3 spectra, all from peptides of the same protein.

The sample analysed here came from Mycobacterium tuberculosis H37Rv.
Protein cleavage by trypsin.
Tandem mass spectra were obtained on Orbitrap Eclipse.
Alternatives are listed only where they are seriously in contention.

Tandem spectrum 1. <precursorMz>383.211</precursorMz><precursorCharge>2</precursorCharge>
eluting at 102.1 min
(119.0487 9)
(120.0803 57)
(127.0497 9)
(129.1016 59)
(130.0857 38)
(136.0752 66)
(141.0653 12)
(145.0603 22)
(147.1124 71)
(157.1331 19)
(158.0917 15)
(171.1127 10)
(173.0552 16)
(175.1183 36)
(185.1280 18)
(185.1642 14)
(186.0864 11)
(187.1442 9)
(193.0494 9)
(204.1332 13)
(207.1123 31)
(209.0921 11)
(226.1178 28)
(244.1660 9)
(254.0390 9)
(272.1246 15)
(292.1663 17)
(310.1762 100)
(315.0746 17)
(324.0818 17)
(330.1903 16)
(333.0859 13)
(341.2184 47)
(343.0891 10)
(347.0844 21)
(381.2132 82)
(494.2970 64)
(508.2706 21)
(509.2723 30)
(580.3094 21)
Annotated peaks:
y1 +K 147.11
y2 +Y 310.18
y3 +A 381.21
y4 +I 494.30
b2 +DG 173.06
b3 +V 272.12
y1-18 129.10
y1-17 130.09
y2-18 292.17
a2 145.06
internal IA-28 157.13
internal IA 185.13
internal GVIA 341.22
Imm-Y 136.08
Possible identities:
#1 DGVIAYK: 0.99

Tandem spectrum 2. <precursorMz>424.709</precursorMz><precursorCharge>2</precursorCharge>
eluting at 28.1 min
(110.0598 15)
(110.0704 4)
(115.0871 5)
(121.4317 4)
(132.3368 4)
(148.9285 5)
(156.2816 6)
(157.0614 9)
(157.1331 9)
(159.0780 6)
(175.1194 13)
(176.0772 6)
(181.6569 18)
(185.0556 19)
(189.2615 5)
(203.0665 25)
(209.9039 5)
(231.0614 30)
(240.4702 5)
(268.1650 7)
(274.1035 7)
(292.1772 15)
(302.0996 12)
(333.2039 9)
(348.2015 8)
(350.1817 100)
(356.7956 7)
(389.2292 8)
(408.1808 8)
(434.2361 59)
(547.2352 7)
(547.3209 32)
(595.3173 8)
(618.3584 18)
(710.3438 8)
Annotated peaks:
y1 +R 175.12
y4 +STA 434.24
y5 +L 547.32
y6 +A 618.36
b2 +DD 231.06
b3 +A 302.10
a2 203.07
a3 274.10
Possible identities:
#1 DDALSTAR: 0.98

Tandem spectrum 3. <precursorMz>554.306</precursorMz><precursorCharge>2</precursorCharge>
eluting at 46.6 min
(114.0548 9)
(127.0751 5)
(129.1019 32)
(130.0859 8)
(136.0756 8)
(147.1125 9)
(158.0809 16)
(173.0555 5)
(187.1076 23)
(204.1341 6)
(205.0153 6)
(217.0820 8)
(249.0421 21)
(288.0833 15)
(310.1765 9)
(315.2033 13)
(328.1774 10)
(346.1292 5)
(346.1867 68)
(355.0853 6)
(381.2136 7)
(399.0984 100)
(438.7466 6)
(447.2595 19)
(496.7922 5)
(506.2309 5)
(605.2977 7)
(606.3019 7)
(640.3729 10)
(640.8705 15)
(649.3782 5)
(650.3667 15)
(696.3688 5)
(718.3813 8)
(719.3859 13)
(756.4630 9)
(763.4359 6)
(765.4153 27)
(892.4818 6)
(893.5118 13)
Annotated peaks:
y1 +K 147.11
y2 +Y 310.18
y3 +A 381.21
y7 765.42
y8 +K 893.51
y8^2 447.26
y9^2 +V 496.79
y1-18 129.10
y1-17 130.09
y8-17^2 438.75
a2 187.11
a3 315.20
Imm-Y 136.08
Possible identities:
#1 DVKDGVIAYK: 0.99

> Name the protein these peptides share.
Phosphomethylpyrimidine synthase (thiC, P9WG79).

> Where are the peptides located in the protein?
DVKDGVIAYK (416-425), DGVIAYK (419-425), DDALSTAR (444-451).

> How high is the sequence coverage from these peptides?
3% (18 of 547 residues).